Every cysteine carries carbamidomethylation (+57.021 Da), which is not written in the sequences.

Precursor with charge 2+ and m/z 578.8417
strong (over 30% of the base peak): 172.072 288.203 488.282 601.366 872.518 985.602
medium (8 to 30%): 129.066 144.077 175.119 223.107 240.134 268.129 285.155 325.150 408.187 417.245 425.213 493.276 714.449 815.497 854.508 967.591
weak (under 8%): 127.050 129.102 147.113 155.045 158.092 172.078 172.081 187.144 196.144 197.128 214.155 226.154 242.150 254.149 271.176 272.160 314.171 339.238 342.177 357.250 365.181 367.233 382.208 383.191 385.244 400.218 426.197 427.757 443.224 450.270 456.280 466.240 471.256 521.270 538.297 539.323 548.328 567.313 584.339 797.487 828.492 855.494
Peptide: [+43.0058]-QIGTLLAELR
Est. probability: 99%
Also possible: none found
Calculated monoisotopic mass: 1155.6612 Da | Precursor mass error: +6.6 ppm | Intensity explained: 81% | Species: Homo sapiens
What each peak is: 872.518 [y8], 172.072 [b1], 985.602 [y9], 601.366 [y5], 488.282 [y4], 288.203 [y2], 714.449 [y6], 144.077 [a1], 854.508 [y8-H2O], 815.497 [y7], 175.119 [y1], 967.591 [y9-H2O], 285.155 [b2], 417.245 [y3], 325.150 [b3-NH3], 268.129 [b2-NH3], 425.213 [b4-H2O], 254.149 [internal IGT-H2O], 271.176 [y2-NH3], 426.197 [b4-NH3], 342.177 [b3], 538.297 [b5-H2O], 272.160 [internal IGT], 314.171 [internal LAE], 427.757 [y8-H2O++], 443.224 [b4], 385.244 [internal IGTL], 158.092 [y1-NH3], 471.256 [y4-NH3], 400.218 [y3-NH3], 797.487 [y7-H2O], 855.494 [y8-NH3], 584.339 [y5-NH3]

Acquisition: Source species: Homo sapiens. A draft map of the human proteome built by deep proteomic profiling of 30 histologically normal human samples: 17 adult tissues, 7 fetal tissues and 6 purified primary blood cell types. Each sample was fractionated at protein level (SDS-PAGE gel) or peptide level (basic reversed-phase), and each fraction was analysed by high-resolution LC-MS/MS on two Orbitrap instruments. Conditions of this sample: clinical group: histologically normal; time: fetal; material: testis; extract: basic reversed-phase peptide fractionation; method: basic reversed-phase fractionation, LTQ Orbitrap Elite; fraction: 25. Proteolytic enzyme: trypsin. Precursor fragmentation: HCD.